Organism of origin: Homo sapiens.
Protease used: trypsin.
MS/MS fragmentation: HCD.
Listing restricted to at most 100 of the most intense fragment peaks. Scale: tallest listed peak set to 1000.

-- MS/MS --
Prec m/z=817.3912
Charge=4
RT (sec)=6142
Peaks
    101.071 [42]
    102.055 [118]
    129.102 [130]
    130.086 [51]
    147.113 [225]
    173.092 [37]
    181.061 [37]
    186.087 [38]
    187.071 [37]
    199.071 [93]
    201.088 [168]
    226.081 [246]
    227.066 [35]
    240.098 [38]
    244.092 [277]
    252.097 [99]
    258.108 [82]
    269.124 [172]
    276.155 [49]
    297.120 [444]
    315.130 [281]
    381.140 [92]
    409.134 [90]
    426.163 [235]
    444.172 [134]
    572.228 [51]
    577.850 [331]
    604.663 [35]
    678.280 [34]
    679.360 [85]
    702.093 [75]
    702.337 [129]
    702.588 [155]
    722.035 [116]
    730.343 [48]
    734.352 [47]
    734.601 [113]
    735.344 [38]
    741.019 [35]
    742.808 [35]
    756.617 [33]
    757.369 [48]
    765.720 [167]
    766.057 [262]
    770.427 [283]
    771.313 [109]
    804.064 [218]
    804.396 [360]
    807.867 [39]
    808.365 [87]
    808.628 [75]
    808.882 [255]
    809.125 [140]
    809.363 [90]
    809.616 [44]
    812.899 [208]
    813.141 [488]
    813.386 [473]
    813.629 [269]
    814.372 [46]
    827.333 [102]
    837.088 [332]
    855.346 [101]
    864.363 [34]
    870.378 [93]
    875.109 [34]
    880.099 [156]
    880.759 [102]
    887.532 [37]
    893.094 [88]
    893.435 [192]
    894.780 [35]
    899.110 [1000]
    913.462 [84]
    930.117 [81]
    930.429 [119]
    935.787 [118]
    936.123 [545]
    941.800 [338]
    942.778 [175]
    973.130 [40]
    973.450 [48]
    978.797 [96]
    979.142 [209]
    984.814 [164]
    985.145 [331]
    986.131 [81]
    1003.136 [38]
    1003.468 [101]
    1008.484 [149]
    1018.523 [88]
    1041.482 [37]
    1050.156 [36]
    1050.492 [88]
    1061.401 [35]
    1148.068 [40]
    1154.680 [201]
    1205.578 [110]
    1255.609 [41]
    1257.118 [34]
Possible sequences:
  ENAEQGEVDMESHRN(deam)ANAEPAVQRTLLEK, strong
  ENAEQGEVDMESHRNAN(deam)AEPAVQRTLLEK, very weak
The peaks do not settle the modification site.
Mods: deamidation on N15; Molecular formula: C133H216N42O52S; Error: +2.7 ppm; Cleavages seen: 14 of 28; Residues the ladder does not order: E1-N2, E11-N15, A16-E19, P20-V22, Q23-L27
Ions assigned for the first candidate: 899.110: y24 3+ | 813.141: prec-NH3 4+ | 813.386: prec-NH3 4+ 13C | 297.120: b3-H2O | 804.396: y21 3+ 13C | 941.800: y25 3+ | 837.088: y22 3+ | 577.850: y10 2+ | 985.145: y26 3+ 13C | 770.427: y14 2+ | 315.130: b3 | 244.092: b2 | 766.057: y20 3+ 13C | 226.081: b2-H2O | 426.163: b4-H2O | 147.113: y1 | 804.064: y21 3+ | 812.899: prec-H2O 4+ | 1154.680: y10 | 201.088: int AE | 765.720: y20 3+ | 984.814: y26 3+ | 880.099: y23 3+ | 1008.484: y27 3+ | 444.172: b4 | 129.102: y1-H2O | 102.055: a1 | 722.035: y19 3+ | 1205.578: y21 2+ | 855.346: b15-H2O 2+ | 258.108: int EQ | 130.086: y1-NH3 | 572.228: b5 | 276.155: y2 | 101.071: immonium Q | 1148.068: y20 2+ | 240.098: int EQ-H2O | 186.087: int NA | 187.071: int GE | 173.092: int AE-CO | 887.532: y7 | 227.066: b2-NH3 | 864.363: b15 2+ | 756.617: y27 4+